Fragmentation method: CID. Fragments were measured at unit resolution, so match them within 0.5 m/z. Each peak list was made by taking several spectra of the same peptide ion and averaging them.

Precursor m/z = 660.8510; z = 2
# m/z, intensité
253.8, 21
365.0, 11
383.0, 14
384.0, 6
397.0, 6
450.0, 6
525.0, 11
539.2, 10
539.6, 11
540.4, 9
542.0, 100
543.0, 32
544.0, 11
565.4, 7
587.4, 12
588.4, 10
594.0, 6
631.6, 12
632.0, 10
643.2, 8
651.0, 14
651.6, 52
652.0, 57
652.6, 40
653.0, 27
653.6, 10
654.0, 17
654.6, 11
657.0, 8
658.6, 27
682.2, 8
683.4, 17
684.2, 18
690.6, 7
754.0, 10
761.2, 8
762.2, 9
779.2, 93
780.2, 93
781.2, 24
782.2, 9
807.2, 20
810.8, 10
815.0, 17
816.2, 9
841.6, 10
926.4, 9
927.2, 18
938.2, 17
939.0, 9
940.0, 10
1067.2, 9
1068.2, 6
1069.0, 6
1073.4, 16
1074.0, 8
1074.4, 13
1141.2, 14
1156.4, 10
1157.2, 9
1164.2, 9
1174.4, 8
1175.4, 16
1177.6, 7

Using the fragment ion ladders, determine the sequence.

Precursor m/z 660.8510 at 2+ works out to 1319.687 Da neutral mass.

y ions read from the C-terminal end; the starting point is water plus a proton (19.018):
y? 542.0: +523.0 = a gap, not read here
y? 657.0: +115.0 = D
y? 938.2: +281.2 = a gap, not read here
y? 1067.2: +129.0 = E
y? 1164.2: +97.0 = P
Going from the last y ion to the whole peptide (MH+): 156.5 = R

Reading from the N-terminal end, the b series starts at a proton (1.007):
b2 253.8: +252.8 = possibly P + R
b3 383.0: +129.2 = E
b? 779.2: +396.2 = a gap, not read here
b? 926.4: +147.2 = F
b? 1073.4: +147.0 = F
b? 1174.4: +101.0 = T
Step from the last b ion to MH+ less water: 128.3 = K/Q

These singly charged ions give only part of the sequence: RPE[281.2 Da]DFFT(K/Q).

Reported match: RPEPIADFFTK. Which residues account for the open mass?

- PIA: calculated 281.174, observed 281.2
The whole peptide comes to 1319.687 Da, against 1319.687 measured.

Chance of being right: 99%
Assignments:
253.8,b2
365.0,b3-H2O
383.0,b3
525.0,y4-NH3 or y9-H2O 2+
542.0,y4
543.0,y4 M+1
652.0,p-H2O 2+
657.0,y5
761.2,b7-H2O
762.2,b7-NH3
779.2,b7
926.4,b8
938.2,y8
1067.2,y9
1068.2,y9 M+1
1073.4,b9
1156.4,b10-H2O
1164.2,y10
1174.4,b10